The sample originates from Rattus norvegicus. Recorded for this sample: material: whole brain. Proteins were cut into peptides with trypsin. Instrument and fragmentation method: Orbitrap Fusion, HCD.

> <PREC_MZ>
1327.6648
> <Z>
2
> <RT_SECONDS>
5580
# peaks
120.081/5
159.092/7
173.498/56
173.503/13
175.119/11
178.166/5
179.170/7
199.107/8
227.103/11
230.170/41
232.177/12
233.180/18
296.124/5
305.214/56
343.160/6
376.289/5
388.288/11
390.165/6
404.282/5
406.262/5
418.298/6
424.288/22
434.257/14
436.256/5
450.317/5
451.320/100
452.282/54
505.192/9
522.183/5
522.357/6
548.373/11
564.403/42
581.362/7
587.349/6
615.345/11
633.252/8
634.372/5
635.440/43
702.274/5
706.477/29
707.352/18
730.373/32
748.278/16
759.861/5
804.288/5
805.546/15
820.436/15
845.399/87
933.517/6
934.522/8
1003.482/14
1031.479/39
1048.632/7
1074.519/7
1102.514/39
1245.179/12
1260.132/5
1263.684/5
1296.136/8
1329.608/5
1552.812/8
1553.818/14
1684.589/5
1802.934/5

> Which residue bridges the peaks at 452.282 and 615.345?
The residue mass of tyrosine (Y) is 163.063, which matches the gap of 163.063.

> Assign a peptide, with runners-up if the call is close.
[TMTpro]-FYDDWAPEYDQDVAALK[TMTpro] (prob. 99%)

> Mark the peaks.
imm F (120.081) | imm W (159.092) | internal PE-CO (199.107) | internal PE (227.103) | whole tag (305.214) | internal QDV (343.160) | internal PEY (390.165) | a1 (424.288) | y1 (451.320) | b1 (452.282) | internal PEYD (505.192) | internal YDQD (522.183) | y2 (564.403) | a2 (587.349) | b2 (615.345) | internal PEYDQ (633.252) | y3 (635.440) | y4 (706.477) | b3 (730.373) | internal PEYDQD (748.278) | y5 (805.546) | b4 (845.399) | a5 (1003.482) | b5 (1031.479) | y7 (1048.632) | a6 (1074.519) | b6 (1102.514) | y11 (1552.812) | y11 13C (1553.818)

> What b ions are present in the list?
b1, b2, b3, b4, b5 and b6.

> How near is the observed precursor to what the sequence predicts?
Taking 1327.6671 as the calculated m/z, the error equals -1.8 ppm.